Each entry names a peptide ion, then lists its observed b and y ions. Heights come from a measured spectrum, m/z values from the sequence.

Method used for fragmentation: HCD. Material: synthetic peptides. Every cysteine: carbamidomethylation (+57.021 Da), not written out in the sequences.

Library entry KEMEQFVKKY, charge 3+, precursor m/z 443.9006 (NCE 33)
182.0812 / 52 = y1
258.1448 / 11 = b2
269.1734 / 6 = y4(2+)
310.1761 / 100 = y2
342.7076 / 6 = y5(2+)
389.1853 / 25 = b3
438.2711 / 63 = y3
471.2582 / 5 = y7(2+)
510.7628 / 5 = b8(2+)
518.2279 / 45 = b4
536.7784 / 13 = y8(2+)
537.3395 / 30 = y4
601.2997 / 10 = y9(2+)
646.2865 / 16 = b5
684.4079 / 26 = y5
793.3549 / 8 = b6
812.4665 / 6 = y6
941.5091 / 9 = y7

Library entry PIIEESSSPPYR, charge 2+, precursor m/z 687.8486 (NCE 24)
175.1190 / 13 = y1
211.1441 / 100 = b2
324.2282 / 36 = b3
435.2350 / 6 = y3
453.2708 / 30 = b4
532.2878 / 71 = y4
582.3134 / 25 = b5
582.7802 / 11 = y10(2+)
619.3198 / 25 = y5
639.3223 / 4 = y11(2+)
669.3454 / 20 = b6
706.3519 / 26 = y6
756.3774 / 8 = b7
793.3839 / 50 = y7
843.4094 / 16 = b8
922.4265 / 41 = y8
1051.4691 / 62 = y9
1164.5531 / 85 = y10
1277.6372 / 10 = y11

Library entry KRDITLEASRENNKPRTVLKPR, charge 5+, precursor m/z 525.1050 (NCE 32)
175.1190 / 12 = y1
200.6188 / 5 = b3(2+)
257.1608 / 3 = b4(2+)
272.1717 / 8 = y2
307.6847 / 5 = b5(2+)
364.2267 / 4 = b6(2+)
400.2303 / 9 = b3
428.7480 / 2 = b7(2+)
483.8140 / 12 = y8(2+)
513.3143 / 4 = b4
565.6639 / 8 = y14(3+)
589.3430 / 52 = y15(3+)
614.3621 / 6 = b5
632.3572 / 100 = y16(3+)
670.0519 / 49 = y17(3+)
703.7223 / 10 = b18(3+)
703.7344 / 10 = y18(3+)
741.4170 / 4 = b19(3+)
741.4291 / 4 = y19(3+)

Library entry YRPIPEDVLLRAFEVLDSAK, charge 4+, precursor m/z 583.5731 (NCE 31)
147.1128 / 7 = y1
218.1499 / 4 = y2
267.1501 / 2 = y5(2+)
305.1819 / 12 = y3
314.1843 / 21 = b5(2+)
316.6843 / 2 = y6(2+)
320.1717 / 8 = b2
378.7056 / 6 = b6(2+)
381.2056 / 2 = y7(2+)
417.2245 / 4 = b3
420.2089 / 12 = y4
436.2191 / 8 = b7(2+)
485.7533 / 10 = b8(2+)
530.3085 / 88 = b4
533.2930 / 14 = y5
568.3090 / 7 = y10(2+)
601.3280 / 34 = y16(3+)
624.8510 / 45 = y11(2+)
632.3614 / 10 = y6
681.3930 / 100 = y12(2+)
712.4064 / 3 = b12(2+)
730.9272 / 29 = y13(2+)
756.4039 / 10 = b6
761.4039 / 5 = y7
785.9407 / 3 = b13(2+)
788.4407 / 56 = y14(2+)
850.4620 / 19 = b14(2+)
852.9620 / 25 = y15(2+)
871.4308 / 42 = b7
899.9962 / 5 = b15(2+)
901.4883 / 11 = y16(2+)
970.4993 / 9 = b8